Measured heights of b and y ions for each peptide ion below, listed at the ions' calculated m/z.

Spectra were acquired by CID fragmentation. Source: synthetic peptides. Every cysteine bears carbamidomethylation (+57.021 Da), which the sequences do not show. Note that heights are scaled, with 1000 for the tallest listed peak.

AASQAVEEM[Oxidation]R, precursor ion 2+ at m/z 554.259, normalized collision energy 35
-----
[175.119,30] y1+
[230.114,45] b3+
[322.154,106] y2+
[340.158,197] y5++
[358.172,151] b4+
[429.209,258] b5+
[439.705,136] y7++
[451.197,227] y3+
[483.221,651] y8++
[518.740,106] y9++
[528.278,288] b6+
[580.240,818] y4+
[657.320,61] b7+
[679.308,773] y5+
[750.345,1000] y6+
[786.363,45] b8+
[878.404,76] y7+
[933.398,61] b9+
[965.436,61] y8+
-----

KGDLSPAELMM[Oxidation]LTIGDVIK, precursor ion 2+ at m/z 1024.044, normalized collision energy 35
-----
[359.265,83] y3+
[501.267,417] b5+
[531.314,333] y5+
[644.398,167] y6+
[702.349,83] b13++
[745.445,333] y7+
[773.915,250] y14++
[798.399,333] b8+
[844.915,167] b16++
[858.529,250] y8+
[894.450,167] b17++
[911.483,417] b9+
[950.992,167] b18++
[959.997,250] y18++
[1005.565,500] y9+
[1042.524,250] b10+
[1136.605,333] y10+
[1189.559,167] b11+
[1249.689,333] y11+
[1302.643,333] b12+
[1378.732,167] y12+
[1403.691,167] b13+
[1516.775,167] b14+
[1546.822,1000] y14+
[1633.854,250] y15+
[1688.823,167] b16+
[1746.938,167] y16+
[1787.892,167] b17+
[1900.976,83] b18+
-----

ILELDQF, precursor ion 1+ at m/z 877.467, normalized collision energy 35
-----
[294.145,30] y2+
[356.218,160] b3+
[409.172,50] y3+
[469.302,140] b4+
[522.256,100] y4+
[584.329,360] b5+
[651.298,170] y5+
[712.388,1000] b6+
[764.383,20] y6+
-----

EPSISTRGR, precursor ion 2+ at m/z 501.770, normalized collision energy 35
-----
[227.103,10] b2+
[388.242,51] y3+
[388.722,61] y7++
[437.249,1000] y8++
[489.289,20] y4+
[576.321,20] y5+
[828.421,10] b8+
-----

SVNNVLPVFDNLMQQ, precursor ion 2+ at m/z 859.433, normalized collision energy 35
-----
[275.135,10] y2+
[406.175,10] y3+
[514.262,90] b5+
[627.346,290] b6+
[724.399,40] b7+
[748.329,90] y6+
[823.467,150] b8+
[895.398,140] y7+
[970.536,80] b9+
[1085.563,20] b10+
[1091.519,1000] y9+
[1199.605,10] b11+
[1204.603,230] y10+
[1312.690,20] b12+
[1443.730,40] b13+
[1571.789,30] b14+
-----

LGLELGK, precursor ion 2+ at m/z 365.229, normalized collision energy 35
-----
[147.113,40] y1+
[171.113,260] b2+
[204.134,160] y2+
[280.176,20] y5++
[284.197,20] b3+
[308.687,10] y6++
[317.218,150] y3+
[413.239,80] b4+
[446.261,20] y4+
[526.324,60] b5+
[559.345,560] y5+
[583.345,30] b6+
[616.366,1000] y6+
-----

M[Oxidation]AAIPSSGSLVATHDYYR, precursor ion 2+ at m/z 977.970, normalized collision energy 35
-----
[403.201,51] b4+
[500.254,77] b5+
[501.246,77] y3+
[616.273,26] y4+
[731.339,51] b8+
[753.331,51] y5+
[776.873,436] y14++
[833.415,77] y15++
[854.379,77] y6+
[868.934,77] y16++
[925.416,333] y7+
[931.455,103] b10+
[1024.485,103] y8+
[1030.524,51] b11+
[1137.569,26] y9+
[1281.622,77] y11+
[1368.654,26] y12+
[1454.694,77] b15+
[1455.686,103] y13+
[1552.739,1000] y14+
[1665.823,26] y15+
-----

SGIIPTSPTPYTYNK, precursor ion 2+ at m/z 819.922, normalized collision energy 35
-----
[258.145,100] b3+
[371.229,140] b4+
[424.219,10] y3+
[525.267,30] y4+
[535.761,10] y9++
[569.329,20] b6+
[634.812,960] y11++
[656.361,70] b7+
[691.354,280] y12++
[785.383,70] y6+
[854.462,40] b9+
[983.483,230] y8+
[1070.515,80] y9+
[1114.578,20] b11+
[1171.563,30] y10+
[1215.626,20] b12+
[1268.616,1000] y11+
[1378.689,20] b13+
[1381.700,20] y12+
-----

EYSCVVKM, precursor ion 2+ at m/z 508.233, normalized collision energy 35
-----
[150.058,100] y1+
[278.153,1000] y2+
[293.113,38] b2+
[362.180,100] y6++
[377.222,300] y3+
[433.707,112] b7++
[476.290,337] y4+
[636.321,50] y5+
[639.244,38] b5+
[723.353,162] y6+
[738.313,150] b6+
[866.408,175] b7+
-----

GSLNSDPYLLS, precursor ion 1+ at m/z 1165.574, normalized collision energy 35
-----
[459.220,10] b5+
[574.247,20] b6+
[592.334,150] y5+
[707.361,10] y6+
[834.363,90] b8+
[908.436,10] y8+
[947.447,400] b9+
[1021.520,20] y9+
[1060.531,1000] b10+
-----

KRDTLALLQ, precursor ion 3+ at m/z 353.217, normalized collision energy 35
-----
[147.076,110] y1+
[260.160,20] y2+
[399.745,170] b7++
[400.230,90] b3+
[456.287,1000] b8++
[465.274,30] y8++
-----

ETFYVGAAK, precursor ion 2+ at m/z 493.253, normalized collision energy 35
-----
[218.150,50] y2+
[231.098,20] b2+
[289.187,30] y3+
[346.208,1000] y4+
[378.166,180] b3+
[445.277,450] y5+
[608.340,190] y6+
[755.409,110] y7+
-----